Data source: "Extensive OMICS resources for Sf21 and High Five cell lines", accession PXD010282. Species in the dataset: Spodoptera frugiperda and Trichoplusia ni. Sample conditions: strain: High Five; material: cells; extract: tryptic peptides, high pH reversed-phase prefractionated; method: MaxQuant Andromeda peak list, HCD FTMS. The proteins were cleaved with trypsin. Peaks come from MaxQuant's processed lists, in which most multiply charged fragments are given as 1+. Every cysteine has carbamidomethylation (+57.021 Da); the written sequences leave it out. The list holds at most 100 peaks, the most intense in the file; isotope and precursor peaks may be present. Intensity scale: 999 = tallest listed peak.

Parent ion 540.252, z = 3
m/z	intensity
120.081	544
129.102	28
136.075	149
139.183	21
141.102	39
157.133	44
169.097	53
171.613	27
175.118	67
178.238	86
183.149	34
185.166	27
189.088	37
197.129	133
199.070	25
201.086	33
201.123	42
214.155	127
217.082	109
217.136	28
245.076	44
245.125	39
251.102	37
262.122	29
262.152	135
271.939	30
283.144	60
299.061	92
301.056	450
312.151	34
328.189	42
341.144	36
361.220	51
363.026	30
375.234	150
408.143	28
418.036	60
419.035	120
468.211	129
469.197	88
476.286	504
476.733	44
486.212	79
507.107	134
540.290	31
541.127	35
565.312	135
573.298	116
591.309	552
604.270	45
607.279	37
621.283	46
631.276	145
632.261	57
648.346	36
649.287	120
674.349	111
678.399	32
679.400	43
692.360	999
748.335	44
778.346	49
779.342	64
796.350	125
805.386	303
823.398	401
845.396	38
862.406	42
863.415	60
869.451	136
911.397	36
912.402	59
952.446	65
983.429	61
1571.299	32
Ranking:
1. QLEDYFMTDTISR, high
Modifications: none
Molecular formula: C70H107N17O25S
Monoisotopic mass: 1617.7345 Da
Matched intensity: 67%
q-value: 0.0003
Residues the ladder does not order: Q1-D4
Identified fragments: y(6) = 692.360 | y(5) = 591.309 | Imm-F = 120.081 | y(4) = 476.286 | y(7) = 823.398 | y(7)-H2O = 805.386 | y(3) = 375.234 | Imm-Y = 136.075 | b(5)-H2O = 631.276 | y(2) = 262.152 | b(4)-H2O = 468.211 | a(2) = 214.155 | b(6) = 796.350 | b(5) = 649.287 | y(5)-H2O = 573.298 | y(6)-H2O = 674.349 | internal-TD = 217.082 | b(4)-NH3 = 469.197 | b(4) = 486.212 | y(1) = 175.118 | y(8)-H2O = 952.446 | b(5)-NH3 = 632.261 | b(6)-H2O = 778.346 | a(5) = 621.283 | y(8)-H2O^2 = 476.733 | internal-ED = 245.076 | internal-IS = 201.123 | y(2)-NH3 = 245.125 | internal-TD-CO = 189.088 | internal-EDY = 408.143 | internal-TD-H2O = 199.070